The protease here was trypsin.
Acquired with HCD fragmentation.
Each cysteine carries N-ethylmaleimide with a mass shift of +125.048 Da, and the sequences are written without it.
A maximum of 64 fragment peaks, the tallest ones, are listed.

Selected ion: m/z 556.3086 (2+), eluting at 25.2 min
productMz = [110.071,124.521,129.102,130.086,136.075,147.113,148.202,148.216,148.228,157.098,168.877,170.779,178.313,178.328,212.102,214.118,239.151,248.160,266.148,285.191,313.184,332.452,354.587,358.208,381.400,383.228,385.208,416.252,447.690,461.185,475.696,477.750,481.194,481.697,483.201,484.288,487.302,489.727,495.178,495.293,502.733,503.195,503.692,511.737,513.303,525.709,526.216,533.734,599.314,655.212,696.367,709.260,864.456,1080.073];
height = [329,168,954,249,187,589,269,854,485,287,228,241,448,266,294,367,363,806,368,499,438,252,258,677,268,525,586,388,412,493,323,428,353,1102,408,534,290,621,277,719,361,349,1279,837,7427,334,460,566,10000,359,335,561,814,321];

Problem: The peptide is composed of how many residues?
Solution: It contains 10 residues.

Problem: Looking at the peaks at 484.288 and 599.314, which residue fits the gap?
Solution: Subtraction gives 115.026, which matches the residue mass of aspartate (D) (115.027).

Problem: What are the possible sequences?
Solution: VRLDDPPATK
Confidence: almost certain, 99%
Other possibilities: none in contention

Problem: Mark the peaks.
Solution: 147.113 y1; 248.160 y2; 416.252 y4; 513.303 y5; 484.288 b4; 599.314 b5; 696.367 b6; 864.456 b8; 129.102 y1-H2O; 130.086 y1-NH3; 495.293 y5-H2O; 239.151 b2-NH3; 266.148 PPA internal

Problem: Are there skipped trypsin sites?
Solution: 1 skipped, after R2.

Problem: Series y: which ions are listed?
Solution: y1, y2, y4 and y5.

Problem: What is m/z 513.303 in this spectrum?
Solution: The m/z 513.303 peak is y5, meaning the last 5 residues (PPATK), charge 1+.